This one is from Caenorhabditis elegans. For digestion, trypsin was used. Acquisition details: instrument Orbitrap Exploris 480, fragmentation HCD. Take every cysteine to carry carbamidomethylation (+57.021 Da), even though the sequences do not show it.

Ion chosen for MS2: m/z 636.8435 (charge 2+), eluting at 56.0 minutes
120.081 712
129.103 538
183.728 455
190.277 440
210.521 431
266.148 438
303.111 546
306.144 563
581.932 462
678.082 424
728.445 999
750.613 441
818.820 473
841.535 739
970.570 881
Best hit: NGMEIILPMVR
Chance of being right: 90%
Not ruled out: none close
Elemental formula: C55H97N15O15S2 | Precursor mass error: -0.4 ppm | Explained intensity: 37% | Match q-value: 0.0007 | Source protein: Maternal embryonic leucine zipper kinase (pig-1, U4PR86) | Position in protein: 329-339 | Species: Caenorhabditis elegans | Order taken from the database: N1-M3, I6-R11
Assignments: 303.111 b3 | 728.445 y6 | 841.535 y7 | 970.570 y8